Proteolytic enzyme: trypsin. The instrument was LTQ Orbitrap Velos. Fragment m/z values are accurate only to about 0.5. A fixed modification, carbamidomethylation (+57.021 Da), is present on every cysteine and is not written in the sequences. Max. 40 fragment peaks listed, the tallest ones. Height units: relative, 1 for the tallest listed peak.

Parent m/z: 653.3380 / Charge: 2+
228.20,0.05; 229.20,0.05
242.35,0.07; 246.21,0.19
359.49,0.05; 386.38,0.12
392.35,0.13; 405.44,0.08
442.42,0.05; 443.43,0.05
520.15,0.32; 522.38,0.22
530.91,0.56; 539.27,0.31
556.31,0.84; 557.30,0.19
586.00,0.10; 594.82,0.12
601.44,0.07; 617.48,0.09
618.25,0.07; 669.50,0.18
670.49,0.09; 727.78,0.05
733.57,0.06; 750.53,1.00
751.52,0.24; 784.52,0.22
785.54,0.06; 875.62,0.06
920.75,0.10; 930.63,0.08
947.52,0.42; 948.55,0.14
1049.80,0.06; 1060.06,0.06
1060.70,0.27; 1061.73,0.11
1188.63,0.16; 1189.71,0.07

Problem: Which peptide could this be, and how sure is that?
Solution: NAAEGILDYLQV - firm

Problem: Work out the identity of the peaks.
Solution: 750.53 (y6); 556.31 (b6); 947.52 (b9); 539.27 (b6-NH3); 1060.70 (b10); 751.52 (y6 M+1); 784.52 (b8); 522.38 (y4); 557.30 (b6 M+1); 246.21 (y2); 669.50 (b7); 1188.63 (b11); 948.55 (b9 M+1); 386.38 (b4); 1061.73 (b10 M+1); 920.75 (y8); 670.49 (b7 M+1); 930.63 (b9-NH3); 1189.71 (b11 M+1); 733.57 (y6-NH3); 785.54 (b8 M+1); 1049.80 (y9); 228.20 (y2-H2O); 359.49 (y3)